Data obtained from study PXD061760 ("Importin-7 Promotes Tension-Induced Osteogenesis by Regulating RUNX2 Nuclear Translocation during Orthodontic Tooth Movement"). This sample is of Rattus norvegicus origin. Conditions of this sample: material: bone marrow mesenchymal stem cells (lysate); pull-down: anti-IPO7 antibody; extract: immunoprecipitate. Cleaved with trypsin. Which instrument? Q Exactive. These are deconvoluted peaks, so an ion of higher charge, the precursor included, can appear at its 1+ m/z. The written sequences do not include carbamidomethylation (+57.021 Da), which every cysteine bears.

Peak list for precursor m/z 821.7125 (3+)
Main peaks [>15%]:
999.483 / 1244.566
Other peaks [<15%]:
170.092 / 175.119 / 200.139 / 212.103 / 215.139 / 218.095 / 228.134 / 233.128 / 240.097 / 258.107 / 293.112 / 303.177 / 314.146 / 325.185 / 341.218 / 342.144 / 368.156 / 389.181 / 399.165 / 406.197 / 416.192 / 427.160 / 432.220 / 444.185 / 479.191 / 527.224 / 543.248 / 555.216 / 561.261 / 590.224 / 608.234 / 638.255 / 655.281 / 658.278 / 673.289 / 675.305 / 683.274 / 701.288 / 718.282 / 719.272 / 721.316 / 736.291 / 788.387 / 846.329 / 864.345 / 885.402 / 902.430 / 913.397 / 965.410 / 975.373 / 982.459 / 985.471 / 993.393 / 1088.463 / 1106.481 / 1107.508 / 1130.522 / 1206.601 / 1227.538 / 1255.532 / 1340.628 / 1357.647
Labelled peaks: {"y1": 175.119, "int LN-CO": 200.139, "int PN": 212.103, "int LN": 228.134, "b2-H2O": 240.097, "b2": 258.107, "int YE": 293.112, "y2": 303.177, "int PNL": 325.185, "int ILN": 341.218, "b3-H2O": 368.156, "int YEI": 406.197, "y3": 432.220, "int QN(-17.03)AF": 444.185, "int N(-17.03)AFY": 479.191, "y4-H2O": 543.248, "y4": 561.261, "y5-NH3": 658.278, "a6": 673.289, "y5": 675.305, "b6-H2O": 683.274, "b6": 701.288, "y6": 788.387, "b7": 864.345, "y7-NH3": 885.402, "y7": 902.430, "b8-H2O": 975.373, "y8-NH3": 982.459, "b8": 993.393, "y8": 999.483, "b9-H2O": 1088.463, "b9": 1106.481, "y9": 1130.522, "y10-NH3": 1227.538, "y10": 1244.566, "y11-NH3": 1340.628, "y11": 1357.647}
Candidates:
  EQQN(-17.03)AFYEILNMPNLNEEQR (75%)
Measured neutral mass: 2462.116 Da